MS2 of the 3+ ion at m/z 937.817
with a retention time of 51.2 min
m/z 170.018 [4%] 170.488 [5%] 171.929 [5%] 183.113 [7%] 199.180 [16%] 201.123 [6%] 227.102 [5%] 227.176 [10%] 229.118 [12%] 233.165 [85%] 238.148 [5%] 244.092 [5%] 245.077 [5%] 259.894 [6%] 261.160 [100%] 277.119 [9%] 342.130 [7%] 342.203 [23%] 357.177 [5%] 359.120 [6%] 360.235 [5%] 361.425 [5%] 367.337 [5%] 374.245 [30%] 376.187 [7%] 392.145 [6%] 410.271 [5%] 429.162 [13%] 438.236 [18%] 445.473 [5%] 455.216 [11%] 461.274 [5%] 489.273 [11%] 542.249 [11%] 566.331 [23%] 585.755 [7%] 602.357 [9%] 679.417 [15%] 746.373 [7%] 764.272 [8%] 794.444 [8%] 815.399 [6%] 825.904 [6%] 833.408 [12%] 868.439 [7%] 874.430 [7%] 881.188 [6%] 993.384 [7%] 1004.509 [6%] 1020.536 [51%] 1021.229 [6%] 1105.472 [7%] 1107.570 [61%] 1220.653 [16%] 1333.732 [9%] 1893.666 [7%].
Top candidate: LFLIDLFEDENELISPEDIKYQK (confidence 99%)
Chemical formula: C130H199N27O42; Theoretical neutral mass: 2810.4266 Da; Matched intensity: 79%; Cleavages seen: 11 of 22; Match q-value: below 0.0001; Protein: Uncharacterized protein (Fjoh_2068, A5FI74); Location: 642-664; Taxon: Flavobacterium johnsoniae; Observed mass: 2810.429 Da
Fragment annotation: 261.160: b2+, 233.165: a2+, 1107.570: y9+, 1020.536: y8+, 374.245: b3+, 566.331: y4+, 342.203: internal-LID, 438.236: y3+, 1220.653: y10+, 199.180: internal-LI-CO, 679.417: y5+, 429.162: internal-SPED, 229.118: internal-ID, 489.273: internal-FLID, 455.216: internal-PEDI, 227.176: internal-LI, 277.119: internal-FE, 602.357: b5+, 1333.732: y11+, 794.444: y6+, 746.373: internal-PEDIKY, 376.187: internal-DLF, 342.130: internal-PED, 183.113: internal-IS-H2O, 201.123: internal-IS, 392.145: internal-FED, 359.120: internal-DEN, 357.177: internal-NEL, 245.077: internal-ED, 244.092: internal-EN, 227.102: internal-PE

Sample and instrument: Sample species: Flavobacterium johnsoniae UW101. Experimental condition: strain: UW101; extract: SDS-PAGE gel bands, trypsin digest. Proteins were digested with trypsin. The mass spectrometer was Orbitrap Fusion Lumos.